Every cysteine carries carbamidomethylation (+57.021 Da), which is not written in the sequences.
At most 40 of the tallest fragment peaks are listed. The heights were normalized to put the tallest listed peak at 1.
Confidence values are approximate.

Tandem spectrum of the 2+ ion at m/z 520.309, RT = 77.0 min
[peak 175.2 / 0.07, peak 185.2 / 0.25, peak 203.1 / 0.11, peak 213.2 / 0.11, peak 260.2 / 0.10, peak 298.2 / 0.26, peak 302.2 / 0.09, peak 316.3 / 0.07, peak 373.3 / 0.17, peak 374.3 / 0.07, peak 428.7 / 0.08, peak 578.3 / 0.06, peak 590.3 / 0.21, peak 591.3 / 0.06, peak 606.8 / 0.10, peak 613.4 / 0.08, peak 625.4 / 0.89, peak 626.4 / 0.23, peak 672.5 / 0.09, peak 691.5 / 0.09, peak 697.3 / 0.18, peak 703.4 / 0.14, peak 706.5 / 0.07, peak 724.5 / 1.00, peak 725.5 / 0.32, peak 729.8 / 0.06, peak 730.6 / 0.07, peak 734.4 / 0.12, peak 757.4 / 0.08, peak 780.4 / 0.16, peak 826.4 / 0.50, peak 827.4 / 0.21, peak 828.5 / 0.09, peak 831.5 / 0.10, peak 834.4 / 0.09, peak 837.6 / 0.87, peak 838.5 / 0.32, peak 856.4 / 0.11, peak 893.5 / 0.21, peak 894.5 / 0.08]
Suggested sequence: TTLVDHLIK
Estimated confidence: 0.99
PTMs: none
Molecular formula: C47H82N12O14
Calculated monoisotopic mass: 1038.6073 Da
Share of listed intensity explained: 65%
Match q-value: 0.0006
Protein match: Large ribosomal subunit assembly factor BipA (bipA, A0A150WCS3)
Residues: 22-30
Precursor neutral mass: 1038.603 Da
Ions assigned:
[peak 175.2 / 0.07 = a2+, peak 185.2 / 0.25 = b2-H2O+, peak 203.1 / 0.11 = b2+, peak 213.2 / 0.11 = unknown, peak 260.2 / 0.10 = y2+, peak 298.2 / 0.26 = b3-H2O+, peak 302.2 / 0.09 = unknown, peak 316.3 / 0.07 = b3+, peak 373.3 / 0.17 = y3+, peak 374.3 / 0.07 = unknown, peak 428.7 / 0.08 = unknown, peak 578.3 / 0.06 = unknown, peak 590.3 / 0.21 = unknown, peak 591.3 / 0.06 = unknown, peak 606.8 / 0.10 = unknown, peak 613.4 / 0.08 = unknown, peak 625.4 / 0.89 = y5+, peak 626.4 / 0.23 = y5+ isotope, peak 672.5 / 0.09 = unknown, peak 691.5 / 0.09 = unknown, peak 697.3 / 0.18 = unknown, peak 703.4 / 0.14 = unknown, peak 706.5 / 0.07 = y6-H2O+, peak 724.5 / 1.00 = y6+, peak 725.5 / 0.32 = y6+ isotope, peak 729.8 / 0.06 = unknown, peak 730.6 / 0.07 = unknown, peak 734.4 / 0.12 = unknown, peak 757.4 / 0.08 = unknown, peak 780.4 / 0.16 = b7+, peak 826.4 / 0.50 = unknown, peak 827.4 / 0.21 = unknown, peak 828.5 / 0.09 = unknown, peak 831.5 / 0.10 = unknown, peak 834.4 / 0.09 = unknown, peak 837.6 / 0.87 = y7+, peak 838.5 / 0.32 = y7+ isotope, peak 856.4 / 0.11 = unknown, peak 893.5 / 0.21 = b8+, peak 894.5 / 0.08 = b8+ isotope]

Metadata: Conditions of this sample: organism: Bdellovibrio bacteriovorus; material: cells; extract: sucrose gradient top fraction (soluble cytosolic proteins); method: LTQ Orbitrap Velos, CID, 120 min stepped gradient. For digestion, trypsin was used. Fragmentation: CID. Fragment masses are of low resolution, good to about 0.5 m/z.